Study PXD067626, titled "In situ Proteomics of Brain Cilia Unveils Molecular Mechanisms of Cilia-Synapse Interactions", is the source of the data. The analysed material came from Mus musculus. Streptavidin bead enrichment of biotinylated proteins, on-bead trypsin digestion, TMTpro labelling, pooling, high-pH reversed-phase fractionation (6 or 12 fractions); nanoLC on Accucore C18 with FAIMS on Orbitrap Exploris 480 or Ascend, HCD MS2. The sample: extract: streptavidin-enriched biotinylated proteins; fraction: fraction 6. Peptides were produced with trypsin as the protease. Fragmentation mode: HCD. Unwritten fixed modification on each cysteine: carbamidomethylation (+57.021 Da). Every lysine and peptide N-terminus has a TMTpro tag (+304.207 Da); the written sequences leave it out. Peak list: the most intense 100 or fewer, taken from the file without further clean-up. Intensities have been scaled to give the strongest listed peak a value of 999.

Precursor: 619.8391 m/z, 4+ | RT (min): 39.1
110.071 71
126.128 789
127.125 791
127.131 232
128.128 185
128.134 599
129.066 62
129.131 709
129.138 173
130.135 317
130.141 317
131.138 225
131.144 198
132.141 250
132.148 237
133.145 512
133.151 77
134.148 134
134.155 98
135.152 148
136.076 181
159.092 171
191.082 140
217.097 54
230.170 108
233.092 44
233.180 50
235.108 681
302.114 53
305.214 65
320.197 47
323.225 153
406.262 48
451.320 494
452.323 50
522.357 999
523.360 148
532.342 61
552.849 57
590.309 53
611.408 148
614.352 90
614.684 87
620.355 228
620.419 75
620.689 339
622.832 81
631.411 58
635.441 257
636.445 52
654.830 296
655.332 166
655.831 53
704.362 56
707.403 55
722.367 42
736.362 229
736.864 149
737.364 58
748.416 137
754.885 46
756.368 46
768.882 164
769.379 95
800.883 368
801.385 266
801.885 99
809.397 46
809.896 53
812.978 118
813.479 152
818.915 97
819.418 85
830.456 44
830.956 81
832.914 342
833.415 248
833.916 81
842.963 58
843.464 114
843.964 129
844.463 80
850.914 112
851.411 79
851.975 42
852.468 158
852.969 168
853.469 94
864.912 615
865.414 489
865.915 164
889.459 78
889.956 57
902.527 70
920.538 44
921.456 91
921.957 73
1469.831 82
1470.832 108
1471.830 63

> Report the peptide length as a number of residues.
The peptide is 15 residues long.

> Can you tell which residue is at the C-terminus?
It is lysine (K).

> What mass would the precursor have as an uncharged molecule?
First m/z − 1.00728, then × 4: 2475.327 Da.

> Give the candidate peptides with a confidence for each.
{"TLNDM(+15.99)RQEYEQLIAK": "99%"}

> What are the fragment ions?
{"451.320": "y1", "522.357": "y2", "635.441": "y3", "406.262": "b1", "748.416": "b4", "590.309": "b7²⁺", "654.830": "b8²⁺", "736.362": "b9²⁺", "800.883": "b10²⁺", "864.912": "b11²⁺", "921.456": "b12²⁺", "136.076": "immonium Y", "305.214": "tag ion", "126.128": "tag reporter", "127.125": "tag reporter", "127.131": "tag reporter", "128.128": "tag reporter", "128.134": "tag reporter", "129.131": "tag reporter", "129.138": "tag reporter", "130.135": "tag reporter", "130.141": "tag reporter", "131.138": "tag reporter", "131.144": "tag reporter", "132.141": "tag reporter", "132.148": "tag reporter", "133.145": "tag reporter", "133.151": "tag reporter", "134.148": "tag reporter", "134.155": "tag reporter", "135.152": "tag reporter", "452.323": "y1+i", "523.360": "y2+i", "636.445": "y3+i", "655.332": "b8²⁺+i", "655.831": "b8²⁺+2i", "736.864": "b9²⁺+i", "737.364": "b9²⁺+2i", "801.385": "b10²⁺+i", "801.885": "b10²⁺+2i", "865.414": "b11²⁺+i", "865.915": "b11²⁺+2i", "921.957": "b12²⁺+i"}

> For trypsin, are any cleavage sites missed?
Missed cleavage count: 1; located after R6.

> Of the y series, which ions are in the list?
y1, y2 and y3.

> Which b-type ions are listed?
b1, b4, b7, b8, b9, b10, b11 and b12.